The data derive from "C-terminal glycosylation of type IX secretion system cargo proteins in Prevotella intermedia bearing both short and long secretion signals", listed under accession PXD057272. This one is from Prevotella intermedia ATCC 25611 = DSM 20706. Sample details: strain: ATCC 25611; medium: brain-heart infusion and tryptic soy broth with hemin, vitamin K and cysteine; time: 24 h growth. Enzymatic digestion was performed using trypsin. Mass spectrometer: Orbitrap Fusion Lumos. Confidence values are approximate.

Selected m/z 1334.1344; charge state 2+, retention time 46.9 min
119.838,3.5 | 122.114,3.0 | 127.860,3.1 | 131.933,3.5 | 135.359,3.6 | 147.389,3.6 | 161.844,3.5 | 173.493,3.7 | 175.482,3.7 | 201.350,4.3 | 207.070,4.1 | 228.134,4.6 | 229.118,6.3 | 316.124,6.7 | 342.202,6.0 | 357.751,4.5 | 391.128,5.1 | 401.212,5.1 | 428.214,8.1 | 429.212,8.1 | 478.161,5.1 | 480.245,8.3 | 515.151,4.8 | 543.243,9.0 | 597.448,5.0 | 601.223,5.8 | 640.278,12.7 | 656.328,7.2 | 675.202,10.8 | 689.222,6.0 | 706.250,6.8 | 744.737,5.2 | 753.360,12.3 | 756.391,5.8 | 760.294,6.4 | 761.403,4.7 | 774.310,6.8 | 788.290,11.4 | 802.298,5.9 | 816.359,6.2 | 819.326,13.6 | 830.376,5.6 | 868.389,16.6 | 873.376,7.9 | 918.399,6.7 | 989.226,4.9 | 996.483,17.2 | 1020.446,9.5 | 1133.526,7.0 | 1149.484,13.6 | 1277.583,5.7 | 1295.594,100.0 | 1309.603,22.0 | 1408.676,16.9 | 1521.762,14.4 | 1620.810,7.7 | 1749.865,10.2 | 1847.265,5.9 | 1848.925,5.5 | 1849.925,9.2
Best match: C(+57.02)SE(+14.02)SNNIVEVIIPSDKDLC(+57.02)GFEK, probability 90%
Modifications: carbamidomethylation on C1, methylation on E3 and carbamidomethylation on C19
Formula: C113H183N29O41S2
Calculated mass: 2666.2568 Da
Precursor mass error: -0.9 ppm
Bonds covered: 14 of 22
Taxon: Prevotella intermedia
Marked peaks: 228.134 (int(NI)), 229.118 (int(VE)), 316.124 (int(SNN)), 342.202 (int(IVE)), 391.128 (b3), 428.214 (int(PSDK)), 429.212 (int(SNNI)), 478.161 (b4), 480.245 (y4), 543.243 (int(PSDKD)), 640.278 (y5), 656.328 (int(PSDKDL)), 689.222 (b6-NH3), 706.250 (b6), 753.360 (y6), 802.298 (b7-NH3), 819.326 (b7), 868.389 (y7), 918.399 (b8), 996.483 (y8), 1277.583 (y11-H2O), 1295.594 (y11), 1408.676 (y12), 1521.762 (y13), 1620.810 (y14), 1749.865 (y15), 1848.925 (y16), 1849.925 (y16 isotope)